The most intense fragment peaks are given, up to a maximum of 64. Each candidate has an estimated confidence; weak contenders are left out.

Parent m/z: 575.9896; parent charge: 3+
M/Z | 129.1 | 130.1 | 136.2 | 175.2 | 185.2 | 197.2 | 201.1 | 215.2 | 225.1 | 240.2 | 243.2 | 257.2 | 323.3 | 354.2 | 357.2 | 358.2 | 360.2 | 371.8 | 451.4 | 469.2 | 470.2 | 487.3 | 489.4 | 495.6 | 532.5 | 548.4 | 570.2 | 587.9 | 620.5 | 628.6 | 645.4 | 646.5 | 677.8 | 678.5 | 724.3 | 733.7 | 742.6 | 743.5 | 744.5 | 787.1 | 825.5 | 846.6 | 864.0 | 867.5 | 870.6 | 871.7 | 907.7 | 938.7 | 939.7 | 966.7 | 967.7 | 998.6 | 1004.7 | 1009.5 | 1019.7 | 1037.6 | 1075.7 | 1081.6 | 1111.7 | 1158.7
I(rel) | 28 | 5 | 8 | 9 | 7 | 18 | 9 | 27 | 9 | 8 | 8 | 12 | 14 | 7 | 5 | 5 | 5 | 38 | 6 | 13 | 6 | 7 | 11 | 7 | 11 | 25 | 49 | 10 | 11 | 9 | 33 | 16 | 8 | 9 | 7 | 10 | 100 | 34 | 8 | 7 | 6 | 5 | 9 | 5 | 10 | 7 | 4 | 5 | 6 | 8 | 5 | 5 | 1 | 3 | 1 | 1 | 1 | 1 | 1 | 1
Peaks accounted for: 175.2 y1; 451.4 y3; 548.4 y4; 645.4 y5; 323.3 y5++; 371.8 y6++; 870.6 y7; 998.6 y8; 620.5 y10++; 677.8 y11++; 243.2 b2; 487.3 b4; 1081.6 b9; 733.7 y12-H2O++; 225.1 b2-H2O; 354.2 b3-H2O; 469.2 b4-H2O; 966.7 b8-H2O; 532.5 b9-H2O++; 215.2 a2; 742.6 y6 or y12++; 570.2 parent-H2O+++; 136.2 imm Y; 646.5 y5 isotope; 871.7 y7 isotope; 967.7 b8-H2O isotope
Rank 1: ELEDLQKKPPPYLR - very strong, 99%
Formula: C79H128N20O23
Calculated monoisotopic mass: 1724.9461 Da
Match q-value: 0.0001
Protein: Ubiquitin/ISG15-conjugating enzyme E2 L6 (UBE2L6, O14933)
Species: Homo sapiens
Precursor neutral mass: 1724.947 Da
Order taken from the database: E1-L2, L5-Q6, Y12-L13

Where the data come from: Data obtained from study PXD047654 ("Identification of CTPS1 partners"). The sample was obtained from Homo sapiens. Conditions of this sample: strain: HEK293T; material: cells; extract: GFP-Trap immunoprecipitate, on-bead tryptic digest. Proteins were digested with trypsin. These are HCD spectra acquired on Orbitrap Fusion. Fragment masses are of low resolution, good to about 0.5 m/z.